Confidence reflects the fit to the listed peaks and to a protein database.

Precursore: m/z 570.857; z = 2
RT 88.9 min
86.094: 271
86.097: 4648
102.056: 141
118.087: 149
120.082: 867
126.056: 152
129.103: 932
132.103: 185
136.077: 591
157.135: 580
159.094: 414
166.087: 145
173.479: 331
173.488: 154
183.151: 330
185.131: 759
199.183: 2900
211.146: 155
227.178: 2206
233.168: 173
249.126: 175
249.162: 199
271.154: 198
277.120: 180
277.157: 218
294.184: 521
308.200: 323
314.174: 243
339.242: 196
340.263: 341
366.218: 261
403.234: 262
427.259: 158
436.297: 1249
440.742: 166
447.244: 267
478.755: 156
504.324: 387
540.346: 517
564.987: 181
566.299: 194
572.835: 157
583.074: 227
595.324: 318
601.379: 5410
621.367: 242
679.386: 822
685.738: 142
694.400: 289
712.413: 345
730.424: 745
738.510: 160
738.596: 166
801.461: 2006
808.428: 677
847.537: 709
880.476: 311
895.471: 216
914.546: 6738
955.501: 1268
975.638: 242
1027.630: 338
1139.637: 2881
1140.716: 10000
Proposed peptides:
1. LLLAEPPLKF (99%)
PTMs: none; Chemical formula: C57H93N11O13; Monoisotopic mass: 1139.6954 Da; Explained intensity: 74%; Source protein: Trimeric intracellular cation channel type B (TMEM38B, Q9NVV0); Position in protein: 67-76; Taxon: Homo sapiens
Assignments:
mz,ion
86.097,imm L/I
102.056,imm E
120.082,imm F
166.087,y1
183.151,internal PL-CO
199.183,a2
211.146,internal PL
227.178,b2
277.157,y2-NH3
294.184,y2
308.200,internal PPL
314.174,internal LAE
339.242,internal PLK
340.263,b3
427.259,internal LLAE
436.297,internal PPLK
504.324,y4
540.346,b5
601.379,y5
712.413,y6-H2O
730.424,y6
801.461,y7
847.537,b8
914.546,y8
975.638,b9
1027.630,y9
1140.716,precursor
Probably mixed in: AIFEYIDRL, 2+, precursor 570.31. Ions: y1 132.103, b2 185.131, y3 403.234, y5 679.386, y6 808.428, y7 955.501

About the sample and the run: Biological source: Homo sapiens. Conditions of this sample: run type: fraction series; strain: SK-N-MC expressing HLA-A*02:01; material: cells; health: Ewing sarcoma; treatment: untreated; extract: HLA class I peptides (bb7.2 immunoprecipitation); fraction: 7. There was no protease digestion in this experiment. Data acquired on Orbitrap Fusion.